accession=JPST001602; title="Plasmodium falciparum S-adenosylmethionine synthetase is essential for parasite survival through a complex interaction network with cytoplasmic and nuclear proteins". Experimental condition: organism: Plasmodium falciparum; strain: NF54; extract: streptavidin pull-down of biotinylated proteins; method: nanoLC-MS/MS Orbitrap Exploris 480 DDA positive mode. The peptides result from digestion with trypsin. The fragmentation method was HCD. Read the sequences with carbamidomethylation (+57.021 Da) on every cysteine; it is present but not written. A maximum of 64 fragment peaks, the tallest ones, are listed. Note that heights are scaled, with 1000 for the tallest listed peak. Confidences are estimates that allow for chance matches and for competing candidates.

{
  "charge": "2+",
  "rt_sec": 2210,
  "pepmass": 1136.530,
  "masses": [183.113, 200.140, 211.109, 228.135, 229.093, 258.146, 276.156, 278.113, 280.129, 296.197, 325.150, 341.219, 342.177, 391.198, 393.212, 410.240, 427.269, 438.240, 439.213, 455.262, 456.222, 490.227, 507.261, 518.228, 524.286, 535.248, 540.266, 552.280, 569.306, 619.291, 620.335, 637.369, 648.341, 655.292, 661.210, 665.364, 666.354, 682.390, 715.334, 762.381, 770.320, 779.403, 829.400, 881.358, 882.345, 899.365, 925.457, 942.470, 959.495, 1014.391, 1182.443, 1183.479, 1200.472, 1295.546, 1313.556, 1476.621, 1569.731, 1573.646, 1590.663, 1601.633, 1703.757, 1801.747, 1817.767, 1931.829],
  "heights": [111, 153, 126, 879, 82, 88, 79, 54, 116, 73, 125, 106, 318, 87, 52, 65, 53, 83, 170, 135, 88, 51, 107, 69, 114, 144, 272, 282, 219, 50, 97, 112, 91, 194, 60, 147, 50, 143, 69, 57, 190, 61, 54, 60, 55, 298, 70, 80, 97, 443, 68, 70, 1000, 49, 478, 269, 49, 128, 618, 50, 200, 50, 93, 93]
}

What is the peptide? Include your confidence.
LNLNNINYIWDEDDTYEK
Certainty: confident

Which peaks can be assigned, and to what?
a_2: 200.140
b_2-17: 211.109
b_2: 228.135
internal-NN: 229.093
y_2-18: 258.146
y_2: 276.156
internal-NY: 278.113
b_3: 341.219
internal-NLN: 342.177
internal-INY: 391.198
a_4: 427.269
b_4-17: 438.240
b_4: 455.262
internal-NLNN: 456.222
y_4: 540.266
b_5-17: 552.280
b_5: 569.306
y_5: 655.292
b_6-17: 665.364
b_6: 682.390
y_6: 770.320
b_7-17: 779.403
y_7-18: 881.358
y_7-17: 882.345
y_7: 899.365
b_8-17: 942.470
b_8: 959.495
y_8: 1014.391
y_9: 1200.472
y_10-18: 1295.546
y_10: 1313.556
y_11: 1476.621
y_12-17: 1573.646
y_12: 1590.663
y_13: 1703.757
y_15: 1931.829

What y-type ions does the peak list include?
y2, y4, y5, y6, y7, y8, y9, y10, y11, y12, y13 and y15.

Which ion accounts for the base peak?
The peak at m/z 1200.472 is assigned to y_9, which represents the last 9 residues (WDEDDTYEK), charge 1+.

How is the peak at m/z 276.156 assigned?
At m/z 276.156: y_2, corresponding to the last 2 residues (EK), charge 1+.